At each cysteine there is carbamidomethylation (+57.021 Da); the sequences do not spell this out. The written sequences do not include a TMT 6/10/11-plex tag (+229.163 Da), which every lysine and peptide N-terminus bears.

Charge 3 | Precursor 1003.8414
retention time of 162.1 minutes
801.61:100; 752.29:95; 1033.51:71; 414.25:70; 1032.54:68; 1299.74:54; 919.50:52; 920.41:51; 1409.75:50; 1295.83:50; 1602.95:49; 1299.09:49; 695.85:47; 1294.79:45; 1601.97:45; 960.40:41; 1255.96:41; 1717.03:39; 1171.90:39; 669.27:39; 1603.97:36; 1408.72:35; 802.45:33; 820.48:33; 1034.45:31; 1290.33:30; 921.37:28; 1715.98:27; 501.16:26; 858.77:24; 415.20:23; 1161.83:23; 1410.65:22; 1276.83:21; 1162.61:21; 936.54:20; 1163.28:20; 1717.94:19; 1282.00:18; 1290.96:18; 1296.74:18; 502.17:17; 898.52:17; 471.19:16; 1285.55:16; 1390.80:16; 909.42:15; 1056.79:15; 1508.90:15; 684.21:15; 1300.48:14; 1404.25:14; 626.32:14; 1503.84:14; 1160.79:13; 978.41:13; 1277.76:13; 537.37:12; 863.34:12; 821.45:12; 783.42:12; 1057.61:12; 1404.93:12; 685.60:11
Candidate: TDCTLVIGANDIVNPDALDNPASPIAN
Est. probability: 90%
Not ruled out: nothing close
Modifications: only the fixed ones | Elemental formula: C125[13C]4H210N33[15N]O46S | Calculated monoisotopic mass: 3008.4964 Da | Precursor error: +2.0 ppm | Share of listed intensity explained: 39% | Bond coverage: 11 of 26 | Protein: NAD(P) transhydrogenase, mitochondrial (PAPYR_8461, B0F474) | Protein's organism: Paratrimastix pyriformis | Measured neutral mass: 3008.502 Da | Specificity: one end was not made by the enzyme | Residues the ladder does not order: T1-L5, G8-A9, N10-V13, P15-L18, P21-A22, P24-N27
Matched peaks: y4 at 414.25, y5 at 501.16, y7 at 669.27, y8 at 783.42, y9 at 898.52, y13 at 1294.79, y14 at 1408.72, b5 at 820.48, b6 at 919.50, b7 at 1032.54, b9 at 1160.79, b13 at 1601.97, b13(2+) at 801.61, b14 at 1715.98, b14(2+) at 858.77, b18(2+) at 1056.79, b23(2+) at 1299.09, y4 iso1 at 415.20, b5 iso1 at 821.45, b13 iso1 at 1602.95

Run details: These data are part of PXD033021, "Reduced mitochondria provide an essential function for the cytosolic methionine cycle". Source species: Paratrimastix pyriformis. Sample conditions: material: cells; tmt channels: differential centrifugation subcellular fractions (LOPIT). The proteins underwent trypsin digestion. The spectra come from Orbitrap Fusion, and fragmentation was by CID. Fragment m/z values are accurate only to about 0.5.